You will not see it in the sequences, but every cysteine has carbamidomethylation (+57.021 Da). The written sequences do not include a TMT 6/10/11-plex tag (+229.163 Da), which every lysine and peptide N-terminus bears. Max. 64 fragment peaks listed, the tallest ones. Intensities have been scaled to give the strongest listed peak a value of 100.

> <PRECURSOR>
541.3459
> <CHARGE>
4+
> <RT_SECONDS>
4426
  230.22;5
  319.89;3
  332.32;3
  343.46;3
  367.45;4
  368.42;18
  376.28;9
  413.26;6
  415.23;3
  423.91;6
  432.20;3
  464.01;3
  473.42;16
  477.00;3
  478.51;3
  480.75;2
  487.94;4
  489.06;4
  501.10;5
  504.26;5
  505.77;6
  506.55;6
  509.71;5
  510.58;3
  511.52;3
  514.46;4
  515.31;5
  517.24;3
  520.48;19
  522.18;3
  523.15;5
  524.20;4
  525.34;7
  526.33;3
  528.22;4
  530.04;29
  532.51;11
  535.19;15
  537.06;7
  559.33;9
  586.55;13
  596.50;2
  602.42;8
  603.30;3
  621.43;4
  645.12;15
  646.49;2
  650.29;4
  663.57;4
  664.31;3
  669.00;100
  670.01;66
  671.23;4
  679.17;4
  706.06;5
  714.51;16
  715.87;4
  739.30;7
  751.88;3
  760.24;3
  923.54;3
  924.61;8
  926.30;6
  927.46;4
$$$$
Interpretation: AYRDQQLLVLKK, 0.99
Modified residues: only the fixed ones | Chemical formula: C91[13C]12H175N22[15N]3O24 | Monoisotopic mass: 2161.3555 Da | Precursor mass error: -0.5 ppm | Matched intensity: 18% | Order not shown by the fragments: A1-D4, V9-K11
Peaks accounted for: {"y1": 376.28, "y4^2": 473.42, "y5^2": 530.04, "y6^2": 586.55, "y8^2": 714.51, "b4^2": 368.42}

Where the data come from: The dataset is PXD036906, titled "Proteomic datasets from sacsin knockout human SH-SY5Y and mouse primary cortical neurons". Organism of origin: Mus musculus. The peptides come from proteins digested with trypsin. Frag. method: CID. MS2 resolution: low (0.5 m/z tolerance).